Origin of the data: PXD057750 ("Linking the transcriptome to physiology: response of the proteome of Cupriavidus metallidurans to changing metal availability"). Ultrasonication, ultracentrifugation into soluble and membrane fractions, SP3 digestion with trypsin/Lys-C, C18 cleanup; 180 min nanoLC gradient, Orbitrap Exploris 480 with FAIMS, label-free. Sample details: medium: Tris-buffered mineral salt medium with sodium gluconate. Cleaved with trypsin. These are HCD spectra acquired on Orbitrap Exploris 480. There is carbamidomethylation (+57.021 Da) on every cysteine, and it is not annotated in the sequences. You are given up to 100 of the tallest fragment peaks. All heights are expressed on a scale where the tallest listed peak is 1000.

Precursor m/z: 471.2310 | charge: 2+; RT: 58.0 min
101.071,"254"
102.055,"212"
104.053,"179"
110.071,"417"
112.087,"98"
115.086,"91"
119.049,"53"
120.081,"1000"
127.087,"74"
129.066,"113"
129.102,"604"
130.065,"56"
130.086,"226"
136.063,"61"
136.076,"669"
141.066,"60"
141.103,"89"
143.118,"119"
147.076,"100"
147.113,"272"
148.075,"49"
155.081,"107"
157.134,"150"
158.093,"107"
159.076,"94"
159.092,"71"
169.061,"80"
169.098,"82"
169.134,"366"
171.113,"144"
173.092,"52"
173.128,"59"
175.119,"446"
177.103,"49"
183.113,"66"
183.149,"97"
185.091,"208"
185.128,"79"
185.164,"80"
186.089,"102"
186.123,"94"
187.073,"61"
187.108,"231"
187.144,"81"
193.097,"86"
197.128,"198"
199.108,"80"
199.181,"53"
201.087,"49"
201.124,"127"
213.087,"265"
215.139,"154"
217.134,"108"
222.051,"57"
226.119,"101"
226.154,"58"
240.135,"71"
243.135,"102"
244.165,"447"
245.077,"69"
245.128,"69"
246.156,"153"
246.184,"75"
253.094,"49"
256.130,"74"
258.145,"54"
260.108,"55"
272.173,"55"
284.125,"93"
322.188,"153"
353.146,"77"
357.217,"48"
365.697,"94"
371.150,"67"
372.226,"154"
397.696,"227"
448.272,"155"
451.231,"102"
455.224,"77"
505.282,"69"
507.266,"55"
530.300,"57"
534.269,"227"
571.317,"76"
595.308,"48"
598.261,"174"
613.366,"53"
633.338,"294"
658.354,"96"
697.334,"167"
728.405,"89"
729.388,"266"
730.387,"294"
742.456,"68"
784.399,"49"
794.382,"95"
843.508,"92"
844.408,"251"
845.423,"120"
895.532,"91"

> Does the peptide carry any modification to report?
Yes, report oxidation on M4.

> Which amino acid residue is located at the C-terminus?
R = arginine.

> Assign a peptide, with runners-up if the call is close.
FPVM(+15.99)EFR (99%)

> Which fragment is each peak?
Imm-E 102.06
Imm-M 104.05
Imm-R-NH3 112.09
Imm-F 120.08
y1-NH3 158.09
y1 175.12
a2 217.13
b2 245.13
y2 322.19
y6-CH4SO++ 365.70
y6++ 397.70
y3 451.23
y4-CH4SO 534.27
y4 598.26
y5-CH4SO 633.34
y5 697.33
y6-CH4SO 730.39
y6 794.38